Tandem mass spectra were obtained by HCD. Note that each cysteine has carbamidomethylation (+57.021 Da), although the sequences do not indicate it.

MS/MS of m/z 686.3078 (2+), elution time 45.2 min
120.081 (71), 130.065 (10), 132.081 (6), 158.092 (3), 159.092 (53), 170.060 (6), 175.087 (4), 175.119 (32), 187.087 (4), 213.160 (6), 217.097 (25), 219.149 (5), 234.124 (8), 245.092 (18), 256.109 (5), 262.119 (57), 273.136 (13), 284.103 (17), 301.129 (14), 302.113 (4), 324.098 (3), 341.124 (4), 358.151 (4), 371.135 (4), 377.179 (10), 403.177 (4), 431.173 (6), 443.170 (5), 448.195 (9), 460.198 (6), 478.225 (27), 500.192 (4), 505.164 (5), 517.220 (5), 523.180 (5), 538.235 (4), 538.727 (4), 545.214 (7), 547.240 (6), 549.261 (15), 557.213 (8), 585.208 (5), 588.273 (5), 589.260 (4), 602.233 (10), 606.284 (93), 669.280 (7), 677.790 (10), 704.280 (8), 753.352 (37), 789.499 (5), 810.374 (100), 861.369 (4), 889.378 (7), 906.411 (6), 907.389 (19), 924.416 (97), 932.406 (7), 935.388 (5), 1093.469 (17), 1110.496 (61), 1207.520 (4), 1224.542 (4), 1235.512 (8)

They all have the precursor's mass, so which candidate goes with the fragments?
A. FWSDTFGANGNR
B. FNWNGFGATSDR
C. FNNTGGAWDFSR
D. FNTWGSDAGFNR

Answer: B
The b and y ions that match come to 2 for A, 12 for B, 4 for C and 4 for D.

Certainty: 0.99
Annotated peaks: imm. F (120.081); y1-NH3 (158.092); imm. W (159.092); y1 (175.119); a2 (234.124); b2-NH3 (245.092); b2 (262.119); NW-CO internal (273.136); NW internal (301.129); WNG internal (358.151); y3 (377.179); b3-NH3 (431.173); b3 (448.195); y4 (478.225); b4-NH3 (545.214); y10-NH3++ (547.240); y5 (549.261); y6-H2O (588.273); y6-NH3 (589.260); b5-NH3 (602.233); y6 (606.284); p-NH3++ (677.790); y7 (753.352); y8 (810.374); y9-H2O (906.411); y9-NH3 (907.389); y9 (924.416); y10-NH3 (1093.469); y10 (1110.496); y11-NH3 (1207.520); y11 (1224.542)